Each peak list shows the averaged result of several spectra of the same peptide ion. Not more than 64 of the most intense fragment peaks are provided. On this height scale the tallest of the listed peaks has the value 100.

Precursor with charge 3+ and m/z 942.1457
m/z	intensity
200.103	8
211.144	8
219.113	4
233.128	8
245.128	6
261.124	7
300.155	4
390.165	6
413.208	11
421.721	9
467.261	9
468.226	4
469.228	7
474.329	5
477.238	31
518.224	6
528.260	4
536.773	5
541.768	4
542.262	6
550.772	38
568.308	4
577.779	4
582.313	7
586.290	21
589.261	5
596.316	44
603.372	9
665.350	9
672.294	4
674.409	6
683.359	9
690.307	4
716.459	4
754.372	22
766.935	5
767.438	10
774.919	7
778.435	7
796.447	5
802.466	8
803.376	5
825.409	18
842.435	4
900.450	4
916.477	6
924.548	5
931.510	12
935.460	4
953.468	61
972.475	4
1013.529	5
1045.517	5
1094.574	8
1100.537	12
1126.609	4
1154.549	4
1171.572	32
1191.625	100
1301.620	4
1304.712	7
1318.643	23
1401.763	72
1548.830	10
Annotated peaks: 1191.625 y10, 1401.763 y12, 596.316 y10²⁺, 931.510 y8, 1548.830 y13, 603.372 y5, 1094.574 y9, 200.103 b2, 802.466 y7, 1304.712 y11, 774.919 y13²⁺, 674.409 y6, 390.165 internal-PYE, 518.224 internal-PYEQ, 589.261 internal-PYEQA, 690.307 internal-PYEQAT
Best hit: [Carbamidomethyl]-AAMLQTGEAQFAFPIPYEQATLLEK
Reliability: 75%
Competing matches: AAM[Carbamidomethyl]LQTGEAQFAFPIPYEQATLLEK, probability 10%
Taxon: Escherichia coli

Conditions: Derived from Escherichia coli. Fragmentation type: HCD.